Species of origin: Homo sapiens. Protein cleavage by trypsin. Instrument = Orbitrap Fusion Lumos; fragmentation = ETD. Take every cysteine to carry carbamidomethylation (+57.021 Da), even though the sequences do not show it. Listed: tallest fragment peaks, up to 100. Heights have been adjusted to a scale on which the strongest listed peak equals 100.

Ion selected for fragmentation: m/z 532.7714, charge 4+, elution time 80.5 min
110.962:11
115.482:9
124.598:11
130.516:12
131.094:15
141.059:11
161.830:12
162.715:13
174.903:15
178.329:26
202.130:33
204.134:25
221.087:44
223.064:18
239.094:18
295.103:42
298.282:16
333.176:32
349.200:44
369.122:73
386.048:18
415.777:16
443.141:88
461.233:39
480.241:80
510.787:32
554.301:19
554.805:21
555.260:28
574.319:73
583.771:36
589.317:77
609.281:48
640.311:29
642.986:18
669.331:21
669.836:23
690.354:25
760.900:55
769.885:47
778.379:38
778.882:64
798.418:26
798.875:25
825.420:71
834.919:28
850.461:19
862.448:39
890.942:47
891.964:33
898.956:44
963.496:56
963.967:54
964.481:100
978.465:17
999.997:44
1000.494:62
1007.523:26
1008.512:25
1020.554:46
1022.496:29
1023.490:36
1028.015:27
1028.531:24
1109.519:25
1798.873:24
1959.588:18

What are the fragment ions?
mz,ion
131.094,z1+
202.130,z2+
204.134,c2+
333.176,c3+
349.200,z3+
461.233,c4+
480.241,z4+
510.787,z9++
554.301,z10++
554.805,z10++ isotope
555.260,c9++
574.319,c5+
583.771,c10++
609.281,z5+
640.311,c11++
760.900,c13++
778.379,z13++
778.882,z13++ isotope
825.420,c14++
834.919,z14++
850.461,z7+
862.448,c7+
890.942,c15++
898.956,z15++
964.481,c16++
999.997,c17++
1000.494,c17++ isotope
1020.554,z9+
1109.519,c9+

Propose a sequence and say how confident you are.
VSEQLKCCSGILKEMFAK (99%)

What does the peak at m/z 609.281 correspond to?
Identity of m/z 609.281: z5+ - the last 5 residues (EMFAK), charge 1+.